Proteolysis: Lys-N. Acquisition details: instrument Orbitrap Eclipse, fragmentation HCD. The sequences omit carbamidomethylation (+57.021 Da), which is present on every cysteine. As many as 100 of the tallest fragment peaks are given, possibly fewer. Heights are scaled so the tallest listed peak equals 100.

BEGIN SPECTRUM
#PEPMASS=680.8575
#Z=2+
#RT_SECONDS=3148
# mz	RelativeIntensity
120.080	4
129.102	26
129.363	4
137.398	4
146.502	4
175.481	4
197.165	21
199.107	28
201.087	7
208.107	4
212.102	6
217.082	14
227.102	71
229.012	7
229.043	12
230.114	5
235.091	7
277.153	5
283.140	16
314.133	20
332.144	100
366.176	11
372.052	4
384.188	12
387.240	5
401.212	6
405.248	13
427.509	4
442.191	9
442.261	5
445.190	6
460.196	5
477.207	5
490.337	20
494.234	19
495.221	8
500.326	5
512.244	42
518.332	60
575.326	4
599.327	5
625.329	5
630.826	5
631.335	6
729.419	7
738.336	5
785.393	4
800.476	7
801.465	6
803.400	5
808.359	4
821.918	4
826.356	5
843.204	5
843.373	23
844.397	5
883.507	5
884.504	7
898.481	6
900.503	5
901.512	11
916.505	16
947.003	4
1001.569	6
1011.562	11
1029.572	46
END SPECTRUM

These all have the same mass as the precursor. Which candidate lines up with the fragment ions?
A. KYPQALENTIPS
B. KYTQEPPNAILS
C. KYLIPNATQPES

It is C, KYLIPNATQPES. A count of matched b and y ions gives 0 for A, 0 for B and 10 for C.

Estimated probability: 99%
Fragment annotation: 235.091 y2 +ES, 332.144 y3 +P, 460.196 y4 +Q, 843.373 y8, 405.248 b3 +KYL, 518.332 b4 +I, 729.419 b6 +PN, 800.476 b7 +A, 901.512 b8 +T, 1029.572 b9 +Q, 217.082 y2-H2O, 314.133 y3-H2O, 442.191 y4-H2O, 826.356 y8-NH3, 387.240 b3-H2O, 500.326 b4-H2O, 883.507 b8-H2O, 442.261 b8-H2O²⁺, 1011.562 b9-H2O, 490.337 a4, 1001.569 a9, 199.107 int. PE-CO, 212.102 int. PN, 227.102 int. PE, 230.114 int. TQ, 277.153 int. YL, 283.140 int. PNA, 384.188 int. PNAT, 512.244 int. PNATQ